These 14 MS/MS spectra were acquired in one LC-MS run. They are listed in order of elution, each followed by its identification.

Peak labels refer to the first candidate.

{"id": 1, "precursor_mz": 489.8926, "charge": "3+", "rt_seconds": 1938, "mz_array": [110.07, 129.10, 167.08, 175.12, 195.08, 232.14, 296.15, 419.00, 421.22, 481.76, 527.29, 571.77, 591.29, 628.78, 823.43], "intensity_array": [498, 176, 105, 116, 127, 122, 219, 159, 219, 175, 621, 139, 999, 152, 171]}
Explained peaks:
175.12	y1
591.29	y5
296.15	y5 2+
421.22	y7 2+
571.77	y10 2+
628.78	y11 2+
527.29	y5-CH4SO
823.43	y7-H2O
195.08	b2-NH3
110.07	immonium H
Sequence: NPNEGDLHPM(+15.99)ATR
Reliability: fairly high
Modifications: oxidation on M10
Matched intensity: 82%
Bond coverage: 5 of 12
Species: Chlamydomonas reinhardtii
Measured neutral mass: 1466.656 Da
Stretches of unproven order: N1-P2, E4-D6, L7-H8, P9-T12

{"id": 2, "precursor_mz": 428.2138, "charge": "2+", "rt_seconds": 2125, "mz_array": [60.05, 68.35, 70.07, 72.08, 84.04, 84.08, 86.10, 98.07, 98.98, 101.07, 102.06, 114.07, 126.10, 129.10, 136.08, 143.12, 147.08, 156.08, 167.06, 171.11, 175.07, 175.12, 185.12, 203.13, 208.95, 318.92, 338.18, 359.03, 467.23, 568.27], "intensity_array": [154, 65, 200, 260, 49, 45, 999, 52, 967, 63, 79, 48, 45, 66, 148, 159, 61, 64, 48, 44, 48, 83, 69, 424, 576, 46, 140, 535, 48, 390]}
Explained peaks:
175.12	y1
338.18	y2
467.23	y3
568.27	y4
175.07	b2
60.05	a1
147.08	a2
84.04	immonium E-H2O
86.10	immonium L/I
102.06	immonium E
136.08	immonium Y
Sequence: SSITEYR
Reliability: high
Modifications: none
Matched intensity: 37%
Bond coverage: 5 of 6
Species: Chlamydomonas reinhardtii
Measured neutral mass: 854.413 Da
Stretches of unproven order: none

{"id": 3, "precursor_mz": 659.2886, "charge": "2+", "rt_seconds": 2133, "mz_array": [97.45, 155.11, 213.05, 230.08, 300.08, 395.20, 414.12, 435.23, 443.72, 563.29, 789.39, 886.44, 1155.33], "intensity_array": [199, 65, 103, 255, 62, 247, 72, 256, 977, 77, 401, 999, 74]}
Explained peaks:
435.23	y3
563.29	y4
789.39	y6
395.20	y6 2+
886.44	y7
443.72	y7 2+
230.08	b2
213.05	b2-NH3
300.08	b3-NH3
414.12	b4-H2O
Sequence: DNSDPPEQPYR
Reliability: high
Modifications: none
Matched intensity: 91%
Bond coverage: 5 of 10
Species: Chlamydomonas reinhardtii
Measured neutral mass: 1316.563 Da
Stretches of unproven order: D1-N2, S3-D4, P6-E7, P9-R11

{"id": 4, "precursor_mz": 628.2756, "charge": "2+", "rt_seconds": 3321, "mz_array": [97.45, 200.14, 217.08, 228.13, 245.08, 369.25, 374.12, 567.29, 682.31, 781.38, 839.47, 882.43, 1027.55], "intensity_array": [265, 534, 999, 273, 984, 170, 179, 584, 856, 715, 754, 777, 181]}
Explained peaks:
567.29	y5
682.31	y6
781.38	y7
882.43	y8
245.08	b2
374.12	b3
217.08	a2
Sequence: DEETVDSTFGR
Reliability: high
Modifications: none
Matched intensity: 70%
Bond coverage: 5 of 10
Species: Chlamydomonas reinhardtii
Measured neutral mass: 1254.537 Da
Stretches of unproven order: D1-E2, S7-R11

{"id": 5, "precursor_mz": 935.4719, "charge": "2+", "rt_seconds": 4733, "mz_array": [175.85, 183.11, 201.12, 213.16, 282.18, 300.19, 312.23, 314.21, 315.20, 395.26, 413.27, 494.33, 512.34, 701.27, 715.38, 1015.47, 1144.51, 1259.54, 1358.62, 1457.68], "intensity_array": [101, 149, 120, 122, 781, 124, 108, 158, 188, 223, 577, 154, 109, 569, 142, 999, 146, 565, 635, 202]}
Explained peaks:
315.20	y3
1015.47	y10
1144.51	y11
1259.54	y12
1358.62	y13
1457.68	y14
201.12	b2
300.19	b3
413.27	b4
512.34	b5
183.11	b2-H2O
282.18	b3-H2O
395.26	b4-H2O
494.33	b5-H2O
213.16	VL internal
312.23	VLV internal
314.21	TVL internal
Sequence: VTVLVVDEPGTDNTDPAK
Reliability: fairly high
Modifications: none
Matched intensity: 87%
Bond coverage: 8 of 17
Species: Chlamydomonas reinhardtii
Measured neutral mass: 1868.929 Da
Stretches of unproven order: V1-T2, P9-D15, P16-K18

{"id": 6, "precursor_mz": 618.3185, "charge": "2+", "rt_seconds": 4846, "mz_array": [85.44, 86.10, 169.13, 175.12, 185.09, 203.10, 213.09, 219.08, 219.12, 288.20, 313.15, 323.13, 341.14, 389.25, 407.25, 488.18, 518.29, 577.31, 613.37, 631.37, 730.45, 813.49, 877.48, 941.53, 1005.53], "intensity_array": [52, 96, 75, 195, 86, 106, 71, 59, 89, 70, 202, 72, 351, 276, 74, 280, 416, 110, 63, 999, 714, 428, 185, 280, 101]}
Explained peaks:
175.12	y1
288.20	y2
389.25	y3
518.29	y4
631.37	y5
730.45	y6
877.48	y7
1005.53	y9
613.37	y5-H2O
813.49	y7-CH4SO
213.09	b2-H2O
341.14	b4-H2O
488.18	b5-H2O
203.10	a2
219.08	AM(+15.99) internal
86.10	immonium L/I
Sequence: ETGAM(+15.99)VLETLR
Reliability: high
Modifications: oxidation on M5
Matched intensity: 81%
Bond coverage: 8 of 10
Species: Chlamydomonas reinhardtii
Measured neutral mass: 1234.622 Da
Stretches of unproven order: E1-T2, G3-A4

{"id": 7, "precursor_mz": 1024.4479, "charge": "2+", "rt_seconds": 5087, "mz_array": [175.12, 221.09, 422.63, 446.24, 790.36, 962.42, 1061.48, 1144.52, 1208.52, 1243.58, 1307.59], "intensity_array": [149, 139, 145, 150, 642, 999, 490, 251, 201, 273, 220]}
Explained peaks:
175.12	y1
446.24	y4
790.36	y8
962.42	y10
1061.48	y11
1208.52	y12
1307.59	y13
221.09	b2
1144.52	y12-CH4SO
Sequence: YGYEEVVM(+15.99)VGDGATDAEAR
Reliability: fairly high
Modifications: oxidation on M8
Matched intensity: 89%
Bond coverage: 8 of 18
Measured neutral mass: 2046.881 Da
Stretches of unproven order: Y1-G2, Y3-V6, G10-D11, G12-D15, A16-A18

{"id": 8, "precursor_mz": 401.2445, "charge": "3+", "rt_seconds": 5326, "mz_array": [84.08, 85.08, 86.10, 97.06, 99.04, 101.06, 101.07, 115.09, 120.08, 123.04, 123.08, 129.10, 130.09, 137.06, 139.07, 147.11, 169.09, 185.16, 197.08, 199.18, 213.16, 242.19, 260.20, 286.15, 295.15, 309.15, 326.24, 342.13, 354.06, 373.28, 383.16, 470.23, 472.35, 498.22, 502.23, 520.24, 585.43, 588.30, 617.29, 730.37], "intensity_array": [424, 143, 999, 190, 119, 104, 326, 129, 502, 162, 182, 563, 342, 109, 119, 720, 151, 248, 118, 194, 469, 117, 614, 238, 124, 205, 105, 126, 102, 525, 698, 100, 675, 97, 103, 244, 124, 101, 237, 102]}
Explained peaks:
147.11	y1
260.20	y2
373.28	y3
472.35	y4
585.43	y5
520.24	b4
617.29	b5
309.15	b5 2+
730.37	b6
129.10	y1-H2O
130.09	y1-NH3
242.19	y2-H2O
502.23	b4-H2O
185.16	LV-CO internal
213.16	LV internal
326.24	LVL internal
342.13	DEP internal
470.23	KDEP internal
84.08	immonium K-NH3
86.10	immonium L/I
120.08	immonium F
Sequence: FKDEPLVLLK
Reliability: high
Modifications: none
Matched intensity: 69%
Bond coverage: 6 of 9
Species: Chlamydomonas reinhardtii
Measured neutral mass: 1200.712 Da
Stretches of unproven order: F1-E4

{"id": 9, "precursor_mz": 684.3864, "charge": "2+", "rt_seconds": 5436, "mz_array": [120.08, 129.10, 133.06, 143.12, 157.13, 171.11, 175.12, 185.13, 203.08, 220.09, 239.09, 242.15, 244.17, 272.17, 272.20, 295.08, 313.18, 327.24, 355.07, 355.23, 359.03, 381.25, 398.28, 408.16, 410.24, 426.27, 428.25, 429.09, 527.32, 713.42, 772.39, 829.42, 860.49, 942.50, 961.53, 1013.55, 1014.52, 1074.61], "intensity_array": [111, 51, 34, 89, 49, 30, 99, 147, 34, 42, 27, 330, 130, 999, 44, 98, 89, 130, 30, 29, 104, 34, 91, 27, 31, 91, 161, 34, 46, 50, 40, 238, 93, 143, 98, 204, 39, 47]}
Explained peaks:
175.12	y1
272.17	y2
772.39	y7
829.42	y8
942.50	y9
185.13	b2
242.15	b3
355.23	b4
426.27	b5
157.13	a2
327.24	a4
398.28	a5
143.12	GI-CO internal
171.11	GI internal
313.18	AGIA internal
Sequence: LAGIAIGNGLTDPR
Reliability: high
Modifications: none
Matched intensity: 62%
Bond coverage: 8 of 13
Species: Chlamydomonas reinhardtii
Measured neutral mass: 1366.758 Da
Stretches of unproven order: L1-A2, N8-D12

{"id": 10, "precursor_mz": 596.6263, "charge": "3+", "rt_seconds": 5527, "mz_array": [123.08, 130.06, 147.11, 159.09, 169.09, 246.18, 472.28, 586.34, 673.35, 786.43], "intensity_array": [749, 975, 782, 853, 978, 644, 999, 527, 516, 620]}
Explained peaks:
147.11	y1
246.18	y2
472.28	y4
673.35	y6
786.43	y7
159.09	immonium W
Sequence: NPQSIEWM(+15.99)LSNPEVK
Reliability: fairly high
Modifications: oxidation on M8
Matched intensity: 58%
Bond coverage: 5 of 14
Species: Chlamydomonas reinhardtii
Measured neutral mass: 1786.857 Da
Stretches of unproven order: N1-M8, S10-N11, P12-E13

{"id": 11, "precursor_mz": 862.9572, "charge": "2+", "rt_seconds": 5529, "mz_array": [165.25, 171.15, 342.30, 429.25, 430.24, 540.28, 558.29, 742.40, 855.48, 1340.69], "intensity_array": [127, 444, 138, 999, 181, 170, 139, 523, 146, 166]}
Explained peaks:
429.25	y4
558.29	y5
742.40	y7
855.48	y8
1340.69	y13
540.28	y5-H2O
171.15	a2
Sequence: VVDAGGEELLAIEPGQK
Reliability: fairly high
Modifications: none
Matched intensity: 85%
Bond coverage: 5 of 16
Species: Chlamydomonas reinhardtii
Measured neutral mass: 1723.900 Da
Stretches of unproven order: V1-A4, G5-L9, A11-I12, P14-K17

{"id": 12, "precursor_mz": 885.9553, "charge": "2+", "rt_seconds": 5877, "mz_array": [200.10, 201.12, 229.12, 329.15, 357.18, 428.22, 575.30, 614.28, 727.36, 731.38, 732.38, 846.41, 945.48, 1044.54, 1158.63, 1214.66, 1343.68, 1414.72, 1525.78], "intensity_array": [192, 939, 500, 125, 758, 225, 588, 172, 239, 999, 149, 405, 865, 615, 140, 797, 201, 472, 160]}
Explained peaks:
575.30	y5
731.38	y7
846.41	y8
945.48	y9
1044.54	y10
1214.66	y12
1343.68	y13
1414.72	y14
229.12	b2
357.18	b3
428.22	b4
614.28	b6
727.36	b7
1525.78	y15-NH3
201.12	a2
200.10	QA internal
329.15	QAE internal
Sequence: DIQAEGLVVDGVSHGFK
Reliability: high
Modifications: none
Matched intensity: 97%
Bond coverage: 10 of 16
Species: Chlamydomonas reinhardtii
Measured neutral mass: 1769.896 Da
Stretches of unproven order: D1-I2, G11-V12, S13-K17

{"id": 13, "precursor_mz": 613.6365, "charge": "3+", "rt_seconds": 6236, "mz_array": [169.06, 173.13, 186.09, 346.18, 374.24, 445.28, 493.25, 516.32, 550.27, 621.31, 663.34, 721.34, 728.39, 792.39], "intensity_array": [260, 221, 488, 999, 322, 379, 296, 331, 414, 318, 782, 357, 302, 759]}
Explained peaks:
374.24	y4
445.28	y5
516.32	y6
663.34	y7
792.39	y8
186.09	b2
728.39	y8-CH4SO
169.06	b2-NH3
Sequence: ANSDLFTGQLEM(+15.99)AAGGIK
Reliability: fairly high
Modifications: oxidation on M12
Matched intensity: 58%
Bond coverage: 6 of 17
Species: Chlamydomonas reinhardtii
Measured neutral mass: 1837.888 Da
Stretches of unproven order: A1-N2, S3-L10, G15-K18

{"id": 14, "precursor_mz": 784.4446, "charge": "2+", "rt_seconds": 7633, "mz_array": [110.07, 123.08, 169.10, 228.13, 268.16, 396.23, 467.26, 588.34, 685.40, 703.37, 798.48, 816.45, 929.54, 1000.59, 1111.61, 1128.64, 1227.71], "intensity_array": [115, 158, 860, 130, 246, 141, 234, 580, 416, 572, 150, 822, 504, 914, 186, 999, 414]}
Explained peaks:
588.34	y6
703.37	y7
816.45	y8
929.54	y9
1000.59	y10
1128.64	y11
1227.71	y12
1111.61	y11-NH3
169.10	AP internal
228.13	VQ internal
268.16	PAV internal
467.26	PAVQA internal
Sequence: TAPAVQALLDAGATLR
Reliability: fairly high
Modifications: none
Matched intensity: 87%
Bond coverage: 7 of 15
Species: Chlamydomonas reinhardtii
Measured neutral mass: 1566.875 Da
Stretches of unproven order: T1-A4, A11-R16

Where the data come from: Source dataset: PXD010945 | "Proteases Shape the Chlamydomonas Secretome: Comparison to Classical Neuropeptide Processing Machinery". Species: Chlamydomonas reinhardtii. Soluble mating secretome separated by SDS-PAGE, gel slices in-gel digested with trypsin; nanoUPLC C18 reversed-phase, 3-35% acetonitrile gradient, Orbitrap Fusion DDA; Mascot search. Conditions of this sample: material: soluble secretome of mating gametes; extract: SDS-PAGE gel slice, tryptic digest. The enzyme used for digestion was trypsin. The instrument was Orbitrap Fusion.